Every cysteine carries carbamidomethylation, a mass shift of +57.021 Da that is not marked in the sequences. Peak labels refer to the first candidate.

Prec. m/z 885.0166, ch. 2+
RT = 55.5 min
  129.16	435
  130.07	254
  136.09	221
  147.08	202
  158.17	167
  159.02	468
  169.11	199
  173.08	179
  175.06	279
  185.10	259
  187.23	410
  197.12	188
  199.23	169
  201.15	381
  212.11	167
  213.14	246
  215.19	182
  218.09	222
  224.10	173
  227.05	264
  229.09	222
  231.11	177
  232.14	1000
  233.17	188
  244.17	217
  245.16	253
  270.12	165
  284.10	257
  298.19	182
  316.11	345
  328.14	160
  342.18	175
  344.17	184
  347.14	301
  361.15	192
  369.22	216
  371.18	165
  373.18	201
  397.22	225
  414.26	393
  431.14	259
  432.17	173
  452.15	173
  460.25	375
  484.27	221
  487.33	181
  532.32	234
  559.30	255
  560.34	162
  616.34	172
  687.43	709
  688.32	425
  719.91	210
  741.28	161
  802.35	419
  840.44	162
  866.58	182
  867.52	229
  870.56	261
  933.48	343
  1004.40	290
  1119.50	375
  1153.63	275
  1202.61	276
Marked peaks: {"y1 +K": 147.08, "y2 +A": 218.09, "y6": 616.34, "y8 +AD": 802.35, "b2 +EV": 229.09, "b4 +FR": 532.32, "b7 +PLK": 870.56, "b10 +PAD": 1153.63, "y1-H2O": 129.16, "a2": 201.15}
Sequence: EVFRPLKPADLTALAK
Est. probability: 98%
Chemical formula: C82H137N21O22; Monoisotopic mass: 1768.0247 Da; Error: -3.4 ppm; Matched intensity: 17%; Species: Homo sapiens; Measured neutral mass: 1768.019 Da; Order not shown by the fragments: E1-V2, F3-R4, P5-K7, A9-D10, L11-L14

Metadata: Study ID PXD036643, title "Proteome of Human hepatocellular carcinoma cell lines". Sample origin: Homo sapiens. Conditions of this sample: run type: fraction series; strain: HCCLM3; material: cultured cells; health: hepatocellular carcinoma; medium: DMEM with 10% fetal bovine serum; extract: whole-cell lysate tryptic peptides, high-pH reversed-phase fractionated; fraction: 1. The proteins had been digested by trypsin. Acquired on Q Exactive HF with HCD. Fragment masses are of low resolution, good to about 0.5 m/z.